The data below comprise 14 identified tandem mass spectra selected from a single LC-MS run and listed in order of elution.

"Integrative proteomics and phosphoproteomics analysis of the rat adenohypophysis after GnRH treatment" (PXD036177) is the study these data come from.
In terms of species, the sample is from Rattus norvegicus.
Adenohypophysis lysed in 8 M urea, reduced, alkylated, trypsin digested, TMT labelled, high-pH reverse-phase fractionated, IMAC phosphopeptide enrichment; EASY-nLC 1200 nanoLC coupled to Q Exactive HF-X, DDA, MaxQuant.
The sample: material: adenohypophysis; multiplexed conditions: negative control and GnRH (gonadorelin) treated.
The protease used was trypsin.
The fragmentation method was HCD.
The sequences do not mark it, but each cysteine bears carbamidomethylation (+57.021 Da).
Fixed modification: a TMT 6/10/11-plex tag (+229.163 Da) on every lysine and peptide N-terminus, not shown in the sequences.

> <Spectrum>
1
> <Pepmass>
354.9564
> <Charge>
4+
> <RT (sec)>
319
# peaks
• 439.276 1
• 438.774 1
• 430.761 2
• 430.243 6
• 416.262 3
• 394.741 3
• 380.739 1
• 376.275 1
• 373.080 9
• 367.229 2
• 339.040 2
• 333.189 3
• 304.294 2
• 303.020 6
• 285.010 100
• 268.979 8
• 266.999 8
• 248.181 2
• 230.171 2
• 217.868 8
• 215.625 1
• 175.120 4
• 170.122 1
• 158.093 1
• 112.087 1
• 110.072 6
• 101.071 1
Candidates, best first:
1. HPRPAAQPSAR	0.90
Chemical formula: C58[13C]4H102N21[15N]O16 | Share of listed intensity explained: 17% | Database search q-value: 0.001 | Protein match: Mitochondrial carrier homolog 1 (Mtch1, B0BN30)
Peak annotations: 101.071 = imm. Q, 110.072 = imm. H, 112.087 = imm. R-NH3, 158.093 = y1-NH3, 175.120 = y1, 215.625 = y4^2, 230.171 = tag ion, 333.189 = y3, 367.229 = b1, 394.741 = b5^2, 430.243 = y4

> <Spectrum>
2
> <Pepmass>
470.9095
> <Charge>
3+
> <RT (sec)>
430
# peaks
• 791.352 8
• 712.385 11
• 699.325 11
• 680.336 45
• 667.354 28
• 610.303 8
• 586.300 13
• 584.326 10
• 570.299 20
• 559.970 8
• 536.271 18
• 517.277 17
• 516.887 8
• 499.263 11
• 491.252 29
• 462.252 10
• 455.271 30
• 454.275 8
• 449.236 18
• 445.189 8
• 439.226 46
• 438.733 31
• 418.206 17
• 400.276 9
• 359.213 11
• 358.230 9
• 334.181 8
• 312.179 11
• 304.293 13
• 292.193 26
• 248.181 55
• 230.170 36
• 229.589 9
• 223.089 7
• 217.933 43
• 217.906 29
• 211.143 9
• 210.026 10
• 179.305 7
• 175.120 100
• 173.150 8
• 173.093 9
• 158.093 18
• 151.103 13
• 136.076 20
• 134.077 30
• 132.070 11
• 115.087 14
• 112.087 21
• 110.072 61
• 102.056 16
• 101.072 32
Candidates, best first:
1. PQEQYSHHR	0.99
Chemical formula: C58[13C]4H92N19[15N]O18 | Share of listed intensity explained: 35% | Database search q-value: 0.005 | Protein match: Sarcoglycan, delta (Sgcd, A0ABK0LRK7)
Peak annotations: 101.072 = imm. Q, 102.056 = imm. E, 110.072 = imm. H, 112.087 = imm. R-NH3, 136.076 = imm. Y, 158.093 = y1-NH3, 175.120 = y1, 230.170 = tag ion, 312.179 = y2, 449.236 = y3, 536.271 = y4, 584.326 = b3, 712.385 = b4

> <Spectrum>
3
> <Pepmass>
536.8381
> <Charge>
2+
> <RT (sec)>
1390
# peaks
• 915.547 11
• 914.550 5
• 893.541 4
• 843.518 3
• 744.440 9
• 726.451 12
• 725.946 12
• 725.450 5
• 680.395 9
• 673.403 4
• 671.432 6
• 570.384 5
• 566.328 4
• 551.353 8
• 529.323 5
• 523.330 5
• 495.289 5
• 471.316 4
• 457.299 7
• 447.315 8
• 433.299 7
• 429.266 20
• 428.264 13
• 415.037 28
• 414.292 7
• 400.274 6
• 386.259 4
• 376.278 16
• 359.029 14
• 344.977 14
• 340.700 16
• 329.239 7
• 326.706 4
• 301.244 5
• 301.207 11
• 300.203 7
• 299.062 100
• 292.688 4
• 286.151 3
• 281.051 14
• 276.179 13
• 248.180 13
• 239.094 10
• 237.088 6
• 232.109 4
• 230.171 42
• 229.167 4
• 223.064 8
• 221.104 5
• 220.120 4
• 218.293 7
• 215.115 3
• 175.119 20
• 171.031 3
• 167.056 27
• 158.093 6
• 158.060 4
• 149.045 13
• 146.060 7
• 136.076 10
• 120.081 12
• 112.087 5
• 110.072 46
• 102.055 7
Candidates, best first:
1. VAAVTVAGR	0.90
Chemical formula: C44[13C]4H86N13[15N]O13 | Share of listed intensity explained: 18% | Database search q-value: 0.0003 | Protein match: Probable ATP-dependent RNA helicase DHX35 (Dhx35, A0A0G2JTM6)
Peak annotations: 112.087 = imm. R-NH3, 158.093 = y1-NH3, 175.119 = y1, 215.115 = y2-NH3, 230.171 = tag ion, 286.151 = y3-NH3, 301.244 = a1, 329.239 = b1, 400.274 = b2, 471.316 = b3, 570.384 = b4, 671.432 = b5, 673.403 = y7, 744.440 = y8

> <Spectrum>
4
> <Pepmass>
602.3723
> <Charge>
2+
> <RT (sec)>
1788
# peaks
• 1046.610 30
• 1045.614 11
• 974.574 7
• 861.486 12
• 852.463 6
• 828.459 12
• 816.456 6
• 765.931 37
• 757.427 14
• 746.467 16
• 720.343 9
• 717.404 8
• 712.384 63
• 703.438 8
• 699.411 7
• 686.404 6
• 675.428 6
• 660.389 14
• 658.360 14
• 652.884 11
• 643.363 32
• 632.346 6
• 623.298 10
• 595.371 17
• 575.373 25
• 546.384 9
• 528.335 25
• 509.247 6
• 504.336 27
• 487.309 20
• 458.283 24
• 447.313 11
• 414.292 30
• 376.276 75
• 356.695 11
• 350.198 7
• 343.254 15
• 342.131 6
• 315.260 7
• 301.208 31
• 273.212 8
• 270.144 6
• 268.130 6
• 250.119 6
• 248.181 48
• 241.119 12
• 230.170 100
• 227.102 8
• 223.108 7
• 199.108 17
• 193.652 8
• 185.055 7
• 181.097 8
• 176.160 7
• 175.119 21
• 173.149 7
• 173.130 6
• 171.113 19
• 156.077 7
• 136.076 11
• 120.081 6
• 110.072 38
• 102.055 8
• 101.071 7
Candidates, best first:
1. LDAEVAK	0.98
Chemical formula: C48[13C]8H96N10[15N]2O16 | Share of listed intensity explained: 30% | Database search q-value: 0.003 | Protein match: Catenin alpha-2 (Ctnna2, A0ABK0LFY4)
Peak annotations: 102.055 = imm. E, 230.170 = tag ion, 315.260 = a1, 343.254 = b1, 376.276 = y1, 447.313 = y2, 458.283 = b2, 546.384 = y3, 658.360 = b4, 675.428 = y4, 746.467 = y5, 757.427 = b5, 828.459 = b6, 861.486 = y6

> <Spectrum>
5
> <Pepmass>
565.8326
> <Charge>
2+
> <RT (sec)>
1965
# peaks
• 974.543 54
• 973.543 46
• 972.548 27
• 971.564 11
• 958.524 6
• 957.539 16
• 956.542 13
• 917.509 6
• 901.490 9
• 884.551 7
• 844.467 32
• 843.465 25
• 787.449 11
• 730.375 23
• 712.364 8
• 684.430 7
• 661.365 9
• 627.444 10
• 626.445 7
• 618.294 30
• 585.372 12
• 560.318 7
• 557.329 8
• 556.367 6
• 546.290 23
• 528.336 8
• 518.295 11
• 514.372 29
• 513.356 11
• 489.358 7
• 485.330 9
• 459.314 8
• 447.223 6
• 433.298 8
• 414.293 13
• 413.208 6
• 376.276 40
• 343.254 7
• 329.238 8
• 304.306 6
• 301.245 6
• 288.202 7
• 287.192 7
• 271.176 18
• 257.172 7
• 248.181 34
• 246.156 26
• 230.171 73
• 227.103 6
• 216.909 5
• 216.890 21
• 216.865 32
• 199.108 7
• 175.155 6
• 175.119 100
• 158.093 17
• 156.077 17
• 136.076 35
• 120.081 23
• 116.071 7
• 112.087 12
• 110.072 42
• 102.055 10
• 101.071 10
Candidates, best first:
1. GCVPSLIR	0.99
Chemical formula: C46[13C]4H88N13[15N]O13S | Share of listed intensity explained: 35% | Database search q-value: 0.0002 | Protein match: Thioredoxin reductase 2, mitochondrial (Txnrd2, Q9Z0J5)
Peak annotations: 112.087 = imm. R-NH3, 158.093 = y1-NH3, 175.119 = y1, 230.171 = tag ion, 271.176 = y2-NH3, 287.192 = b1, 288.202 = y2, 447.223 = b2, 518.295 = a3, 546.290 = b3, 585.372 = y5, 712.364 = b5-H2O, 730.375 = b5, 843.465 = b6, 844.467 = y7, 956.542 = b7
Another precursor seems to contribute: IAAAQYSVTGSAVAR, charge 3, m/z 565.32; its peaks: 246.156 = y2, 414.293 = b2, 485.330 = b3, 556.367 = b4, 560.318 = y6, 661.365 = y7

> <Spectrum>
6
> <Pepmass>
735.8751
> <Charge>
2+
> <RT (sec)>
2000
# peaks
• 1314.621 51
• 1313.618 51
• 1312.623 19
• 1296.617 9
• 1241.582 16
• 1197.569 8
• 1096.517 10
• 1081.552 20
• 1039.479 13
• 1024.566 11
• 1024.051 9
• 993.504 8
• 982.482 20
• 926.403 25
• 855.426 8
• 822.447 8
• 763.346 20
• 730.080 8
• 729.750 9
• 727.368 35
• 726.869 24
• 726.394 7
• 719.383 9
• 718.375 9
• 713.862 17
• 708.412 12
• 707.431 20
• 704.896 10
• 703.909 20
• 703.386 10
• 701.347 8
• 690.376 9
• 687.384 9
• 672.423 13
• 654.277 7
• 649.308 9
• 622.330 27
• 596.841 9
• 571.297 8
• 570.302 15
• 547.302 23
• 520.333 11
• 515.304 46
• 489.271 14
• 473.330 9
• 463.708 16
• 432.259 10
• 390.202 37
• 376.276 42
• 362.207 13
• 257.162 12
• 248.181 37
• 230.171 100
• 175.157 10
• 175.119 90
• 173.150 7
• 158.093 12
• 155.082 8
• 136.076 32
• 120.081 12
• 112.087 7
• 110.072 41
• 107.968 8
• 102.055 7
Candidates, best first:
1. CVCNYLGTVR	0.99
Chemical formula: C59[13C]4H104N17[15N]O18S2 | Share of listed intensity explained: 44% | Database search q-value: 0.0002 | Protein match: Laminin subunit beta-1 (Lamb1, A0A8I5ZQ25)
Peak annotations: 112.087 = imm. R-NH3, 136.076 = imm. Y, 158.093 = y1-NH3, 175.119 = y1, 230.171 = tag ion, 257.162 = y2-NH3, 362.207 = a1, 390.202 = b1, 432.259 = y4, 489.271 = b2, 649.308 = b3, 708.412 = y6, 726.869 = parent-H2O^2, 727.368 = parent-NH3^2, 763.346 = b4, 822.447 = y7, 926.403 = b5, 982.482 = y8, 1039.479 = b6, 1081.552 = y9, 1096.517 = b7, 1197.569 = b8, 1296.617 = b9

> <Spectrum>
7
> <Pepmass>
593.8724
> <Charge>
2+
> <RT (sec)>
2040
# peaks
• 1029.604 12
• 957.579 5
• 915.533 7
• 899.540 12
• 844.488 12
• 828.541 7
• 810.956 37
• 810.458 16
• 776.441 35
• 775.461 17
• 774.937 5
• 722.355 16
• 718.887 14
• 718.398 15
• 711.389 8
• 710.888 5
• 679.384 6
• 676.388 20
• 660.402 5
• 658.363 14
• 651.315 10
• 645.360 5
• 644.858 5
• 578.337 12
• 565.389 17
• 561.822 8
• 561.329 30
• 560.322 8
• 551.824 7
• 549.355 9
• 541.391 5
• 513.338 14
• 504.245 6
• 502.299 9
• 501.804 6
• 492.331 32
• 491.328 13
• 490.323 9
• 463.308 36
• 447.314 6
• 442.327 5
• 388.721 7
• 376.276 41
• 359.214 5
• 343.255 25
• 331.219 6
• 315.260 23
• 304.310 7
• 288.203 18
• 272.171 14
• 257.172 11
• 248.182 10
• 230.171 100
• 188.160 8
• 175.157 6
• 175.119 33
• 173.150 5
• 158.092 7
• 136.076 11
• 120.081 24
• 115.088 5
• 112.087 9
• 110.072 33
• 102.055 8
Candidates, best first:
1. IVVQTELR	0.90
Chemical formula: C50[13C]4H96N13[15N]O15 | Share of listed intensity explained: 27% | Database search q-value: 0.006 | Protein match: TRPM8 channel-associated factor 1 (Tcaf1, D3Z8A4)
Peak annotations: 102.055 = imm. E, 112.087 = imm. R-NH3, 158.092 = y1-NH3, 175.119 = y1, 230.171 = tag ion, 288.203 = y2, 315.260 = a1, 343.255 = b1, 442.327 = b2, 541.391 = b3, 844.488 = y7, 899.540 = b6

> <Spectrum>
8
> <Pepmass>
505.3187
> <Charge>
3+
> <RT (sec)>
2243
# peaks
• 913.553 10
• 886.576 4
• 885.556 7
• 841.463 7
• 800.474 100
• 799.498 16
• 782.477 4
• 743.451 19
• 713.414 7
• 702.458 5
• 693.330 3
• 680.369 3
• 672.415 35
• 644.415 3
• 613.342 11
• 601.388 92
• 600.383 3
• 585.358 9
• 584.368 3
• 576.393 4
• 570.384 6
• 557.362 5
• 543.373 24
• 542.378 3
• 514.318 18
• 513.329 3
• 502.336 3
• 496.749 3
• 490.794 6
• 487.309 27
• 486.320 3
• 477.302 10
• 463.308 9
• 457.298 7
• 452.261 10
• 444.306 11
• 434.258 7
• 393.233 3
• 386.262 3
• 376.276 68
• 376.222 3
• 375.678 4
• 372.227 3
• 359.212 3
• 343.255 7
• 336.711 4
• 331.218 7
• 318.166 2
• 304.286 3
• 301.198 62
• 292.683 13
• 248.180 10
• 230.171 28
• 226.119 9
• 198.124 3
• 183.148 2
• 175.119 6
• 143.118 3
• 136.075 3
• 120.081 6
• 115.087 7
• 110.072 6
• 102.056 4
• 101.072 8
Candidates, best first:
1. TLVEAGLPQK	0.99
Chemical formula: C63[13C]8H122N14[15N]2O19 | Share of listed intensity explained: 68% | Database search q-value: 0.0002
Peak annotations: 101.072 = imm. Q, 102.056 = imm. E, 198.124 = internal-PQ-CO, 226.119 = internal-PQ, 230.171 = tag ion, 292.683 = y3-NH3^2, 301.198 = y3^2, 331.218 = b1, 376.276 = y1, 444.306 = b2, 487.309 = y2-NH3, 543.373 = b3, 584.368 = y3-NH3, 601.388 = y3, 644.415 = a4, 672.415 = b4, 743.451 = b5, 800.474 = b6, 913.553 = b7
Another precursor seems to contribute: GVAGAQPTVTLLR, charge 3, m/z 504.64; its peaks: 175.119 = y1, 386.262 = b2, 457.298 = b3, 502.336 = y4, 514.318 = b4, 585.358 = b5, 713.414 = b6

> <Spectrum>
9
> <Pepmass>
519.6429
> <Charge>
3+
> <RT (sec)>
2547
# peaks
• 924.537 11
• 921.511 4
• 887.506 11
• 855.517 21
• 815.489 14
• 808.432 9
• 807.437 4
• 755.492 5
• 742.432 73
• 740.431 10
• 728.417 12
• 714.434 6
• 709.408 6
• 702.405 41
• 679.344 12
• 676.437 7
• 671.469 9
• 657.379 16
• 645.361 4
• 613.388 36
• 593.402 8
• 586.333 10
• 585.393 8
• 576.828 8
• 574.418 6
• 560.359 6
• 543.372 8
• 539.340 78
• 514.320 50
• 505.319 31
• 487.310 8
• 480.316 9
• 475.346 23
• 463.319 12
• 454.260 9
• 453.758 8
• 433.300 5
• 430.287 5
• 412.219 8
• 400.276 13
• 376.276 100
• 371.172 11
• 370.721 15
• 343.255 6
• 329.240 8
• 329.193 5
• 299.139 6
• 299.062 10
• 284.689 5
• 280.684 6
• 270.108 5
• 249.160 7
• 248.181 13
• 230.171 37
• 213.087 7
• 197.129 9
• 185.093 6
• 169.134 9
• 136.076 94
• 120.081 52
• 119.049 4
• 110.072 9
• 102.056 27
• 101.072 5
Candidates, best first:
1. VANVELYYK	0.99
Chemical formula: C68[13C]8H119N13[15N]2O19 | Share of listed intensity explained: 56% | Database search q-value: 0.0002 | Protein match: Clathrin heavy chain 1 (Cltc, P11442)
Peak annotations: 102.056 = imm. E, 136.076 = imm. Y, 230.171 = tag ion, 329.240 = b1, 376.276 = y1, 400.276 = b2, 514.320 = b3, 539.340 = y2, 585.393 = a4, 613.388 = b4, 702.405 = y3, 714.434 = a5, 742.432 = b5, 815.489 = y4, 855.517 = b6
Another precursor seems to contribute: LSLTQDPVVK, charge 3, m/z 519.99; its peaks: 430.287 = b2, 475.346 = y2, 543.372 = b3, 574.418 = y3, 671.469 = y4, 887.506 = b6

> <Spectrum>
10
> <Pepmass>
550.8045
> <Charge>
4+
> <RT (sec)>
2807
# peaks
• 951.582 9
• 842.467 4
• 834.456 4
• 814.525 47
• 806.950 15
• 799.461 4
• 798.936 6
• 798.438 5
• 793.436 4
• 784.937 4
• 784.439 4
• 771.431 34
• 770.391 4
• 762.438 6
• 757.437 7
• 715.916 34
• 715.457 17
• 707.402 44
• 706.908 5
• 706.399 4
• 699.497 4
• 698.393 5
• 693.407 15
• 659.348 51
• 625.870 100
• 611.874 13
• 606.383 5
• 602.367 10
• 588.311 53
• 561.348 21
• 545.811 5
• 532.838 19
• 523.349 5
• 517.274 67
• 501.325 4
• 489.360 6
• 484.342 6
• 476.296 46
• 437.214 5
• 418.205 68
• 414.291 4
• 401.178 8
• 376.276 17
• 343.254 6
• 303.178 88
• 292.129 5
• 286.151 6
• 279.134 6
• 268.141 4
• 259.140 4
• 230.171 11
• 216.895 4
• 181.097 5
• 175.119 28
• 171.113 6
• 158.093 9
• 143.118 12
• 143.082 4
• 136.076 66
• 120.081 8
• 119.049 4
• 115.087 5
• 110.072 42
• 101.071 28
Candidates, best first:
1. LASTLVHLGEYQAAVDGAR	0.99
Chemical formula: C94[13C]4H159N26[15N]O30 | Share of listed intensity explained: 84% | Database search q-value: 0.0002 | Protein match: Clathrin heavy chain 1 (Cltc, P11442)
Peak annotations: 101.071 = imm. Q, 110.072 = imm. H, 115.087 = internal-AA-CO, 136.076 = imm. Y, 143.082 = internal-AA, 143.118 = internal-LG-CO, 158.093 = y1-NH3, 171.113 = internal-LG, 175.119 = y1, 230.171 = tag ion, 259.140 = y5^2, 286.151 = y3-NH3, 292.129 = internal-YQ, 303.178 = y3, 343.254 = b1, 401.178 = y4-NH3, 414.291 = b2, 418.205 = y4, 437.214 = internal-HLGE, 476.296 = b7^2, 501.325 = b3, 517.274 = y5, 532.838 = b8^2, 561.348 = b9^2, 588.311 = y6, 602.367 = b4, 625.870 = b10^2, 659.348 = y7, 698.393 = b11-H2O^2, 707.402 = b11^2, 715.457 = b5, 771.431 = b12^2, 798.438 = b13-NH3^2, 798.936 = b13-NH3^2+i, 806.950 = b13^2, 814.525 = b6, 842.467 = b14^2, 951.582 = b7

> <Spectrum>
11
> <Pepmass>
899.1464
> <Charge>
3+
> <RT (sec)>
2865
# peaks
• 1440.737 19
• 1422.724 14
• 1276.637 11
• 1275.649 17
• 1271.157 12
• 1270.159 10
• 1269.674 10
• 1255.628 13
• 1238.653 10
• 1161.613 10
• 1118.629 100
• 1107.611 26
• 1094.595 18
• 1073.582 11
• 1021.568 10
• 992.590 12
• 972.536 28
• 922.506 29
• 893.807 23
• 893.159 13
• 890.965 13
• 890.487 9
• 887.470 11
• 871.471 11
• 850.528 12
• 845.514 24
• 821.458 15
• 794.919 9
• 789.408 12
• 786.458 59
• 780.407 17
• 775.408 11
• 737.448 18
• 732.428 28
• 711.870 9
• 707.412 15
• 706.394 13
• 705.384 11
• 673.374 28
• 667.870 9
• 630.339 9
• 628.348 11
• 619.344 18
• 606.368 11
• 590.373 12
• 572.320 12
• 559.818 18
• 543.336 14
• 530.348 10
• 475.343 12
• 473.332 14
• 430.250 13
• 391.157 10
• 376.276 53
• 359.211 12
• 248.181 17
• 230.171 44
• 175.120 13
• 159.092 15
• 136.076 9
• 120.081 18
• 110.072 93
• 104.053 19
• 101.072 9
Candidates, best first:
1. QNFLLFDMTTHPVTNTTEK	0.99
Chemical formula: C115[13C]8H193N27[15N]2O36S | Share of listed intensity explained: 54% | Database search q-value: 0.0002
Peak annotations: 101.072 = imm. Q, 104.053 = imm. M, 110.072 = imm. H, 120.081 = imm. F, 230.171 = tag ion, 376.276 = y1, 559.818 = y8^2, 606.368 = y3, 619.344 = b3, 628.348 = y9^2, 707.412 = y4, 732.428 = b4, 780.407 = b11-H2O^2, 789.408 = b11^2, 794.919 = y12^2, 821.458 = y5, 845.514 = b5, 887.470 = b13^2, 922.506 = y6, 992.590 = b6, 1021.568 = y7, 1107.611 = b7, 1118.629 = y8, 1238.653 = b8, 1422.724 = b10-H2O, 1440.737 = b10

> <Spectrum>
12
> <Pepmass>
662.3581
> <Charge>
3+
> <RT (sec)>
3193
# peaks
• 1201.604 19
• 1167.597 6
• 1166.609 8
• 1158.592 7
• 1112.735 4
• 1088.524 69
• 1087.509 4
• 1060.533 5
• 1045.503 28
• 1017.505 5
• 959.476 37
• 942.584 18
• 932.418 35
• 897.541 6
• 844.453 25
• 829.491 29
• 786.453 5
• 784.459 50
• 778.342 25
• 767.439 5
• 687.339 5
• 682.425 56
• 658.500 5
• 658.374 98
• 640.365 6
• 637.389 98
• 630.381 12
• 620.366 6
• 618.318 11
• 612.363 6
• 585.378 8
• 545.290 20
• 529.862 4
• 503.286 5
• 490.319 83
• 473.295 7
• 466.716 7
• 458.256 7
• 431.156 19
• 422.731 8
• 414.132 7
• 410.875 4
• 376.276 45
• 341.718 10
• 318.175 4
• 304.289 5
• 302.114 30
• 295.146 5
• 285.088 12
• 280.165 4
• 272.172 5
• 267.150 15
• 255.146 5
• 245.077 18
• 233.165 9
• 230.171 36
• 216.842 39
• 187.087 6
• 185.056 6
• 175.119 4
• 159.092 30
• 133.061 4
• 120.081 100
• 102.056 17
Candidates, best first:
1. NNSIWDELFFNK	0.99
Chemical formula: C87[13C]8H139N19[15N]2O25 | Share of listed intensity explained: 67% | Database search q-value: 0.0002 | Protein match: Long-chain-fatty-acid--CoA ligase 6 (Acsl6, P33124)
Peak annotations: 102.056 = imm. E, 120.081 = imm. F, 159.092 = imm. W, 230.171 = tag ion, 245.077 = internal-DE, 267.150 = internal-FF-CO, 295.146 = internal-FF, 302.114 = internal-WD, 376.276 = y1, 431.156 = internal-WDE, 458.256 = b2, 473.295 = y2-NH3, 490.319 = y2, 545.290 = b3, 620.366 = y3-NH3, 630.381 = a4, 637.389 = y3, 640.365 = b4-H2O, 658.374 = b4, 784.459 = y4, 844.453 = b5, 897.541 = y5, 959.476 = b6, 1060.533 = a7, 1088.524 = b7, 1201.604 = b8

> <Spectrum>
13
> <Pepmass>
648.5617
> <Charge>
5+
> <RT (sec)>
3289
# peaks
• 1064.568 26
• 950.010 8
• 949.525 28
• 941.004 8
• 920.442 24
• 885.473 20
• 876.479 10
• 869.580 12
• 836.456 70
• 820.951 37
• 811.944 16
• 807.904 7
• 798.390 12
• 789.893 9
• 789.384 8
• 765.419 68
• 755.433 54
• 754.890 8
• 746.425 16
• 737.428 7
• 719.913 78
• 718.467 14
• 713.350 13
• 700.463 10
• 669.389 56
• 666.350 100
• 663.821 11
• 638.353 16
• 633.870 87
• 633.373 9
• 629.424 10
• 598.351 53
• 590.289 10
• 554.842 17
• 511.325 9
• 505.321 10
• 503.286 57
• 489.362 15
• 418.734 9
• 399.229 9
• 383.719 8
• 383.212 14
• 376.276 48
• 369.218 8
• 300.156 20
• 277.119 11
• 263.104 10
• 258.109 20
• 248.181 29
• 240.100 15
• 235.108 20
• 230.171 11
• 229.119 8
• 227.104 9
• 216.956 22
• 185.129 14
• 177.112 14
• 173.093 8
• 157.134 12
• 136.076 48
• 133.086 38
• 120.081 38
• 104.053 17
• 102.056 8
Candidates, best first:
1. NDANPETHAFVTSPEIVTALAIAGTLK	0.90
Chemical formula: C139[13C]8H238N34[15N]2O45 | Share of listed intensity explained: 15% | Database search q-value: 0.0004 | Protein match: Aconitate hydratase, mitochondrial (Aco2, Q9ER34)
Peak annotations: 102.056 = imm. E, 120.081 = imm. F, 230.171 = tag ion, 376.276 = y1, 489.362 = y2, 590.289 = b9^2, 629.424 = y4-H2O, 663.821 = b10^2, 700.463 = y12^2, 713.350 = b11^2, 718.467 = y5, 798.390 = b13-H2O^2, 920.442 = b15^2

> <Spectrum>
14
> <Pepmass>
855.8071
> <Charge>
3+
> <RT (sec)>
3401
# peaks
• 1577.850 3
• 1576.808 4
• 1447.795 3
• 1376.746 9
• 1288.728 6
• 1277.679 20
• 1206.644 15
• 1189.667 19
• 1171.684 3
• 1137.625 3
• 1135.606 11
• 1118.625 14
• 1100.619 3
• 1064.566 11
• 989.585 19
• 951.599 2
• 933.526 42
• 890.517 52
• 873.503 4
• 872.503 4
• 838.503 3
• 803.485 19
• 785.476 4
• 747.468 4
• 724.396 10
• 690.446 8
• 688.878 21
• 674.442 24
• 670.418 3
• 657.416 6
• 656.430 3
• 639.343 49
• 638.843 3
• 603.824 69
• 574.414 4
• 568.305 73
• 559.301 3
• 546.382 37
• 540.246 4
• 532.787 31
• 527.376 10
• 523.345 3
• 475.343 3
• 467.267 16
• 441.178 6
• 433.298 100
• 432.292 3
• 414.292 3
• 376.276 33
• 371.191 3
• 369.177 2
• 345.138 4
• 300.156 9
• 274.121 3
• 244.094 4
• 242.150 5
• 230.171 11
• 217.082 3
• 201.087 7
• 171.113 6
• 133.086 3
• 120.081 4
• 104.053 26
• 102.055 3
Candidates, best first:
1. ALIYGGEMAAAVAEVSEQLGK	0.99
Chemical formula: C108[13C]8H191N25[15N]2O35S | Share of listed intensity explained: 63% | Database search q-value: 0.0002 | Protein match: Long-chain fatty acid transport protein 1 (Slc27a1, P97849)
Peak annotations: 102.055 = imm. E, 104.053 = imm. M, 171.113 = internal-AV, 201.087 = internal-AE, 217.082 = internal-SE, 230.171 = tag ion, 242.150 = internal-QL, 244.094 = internal-GGE, 274.121 = internal-MAA, 300.156 = internal-VAE, 371.191 = internal-EQL, 376.276 = y1, 414.292 = b2, 433.298 = y2, 527.376 = b3, 546.382 = y3, 656.430 = y4-H2O, 657.416 = y4-NH3, 674.442 = y4, 690.446 = b4, 747.468 = b5, 785.476 = y5-H2O, 803.485 = y5, 872.503 = y6-H2O, 873.503 = y6-H2O+i, 890.517 = y6, 933.526 = b7, 989.585 = y7, 1064.566 = b8, 1100.619 = y8-H2O, 1118.625 = y8, 1135.606 = b9, 1189.667 = y9, 1206.644 = b10, 1277.679 = b11, 1288.728 = y10, 1376.746 = b12, 1447.795 = b13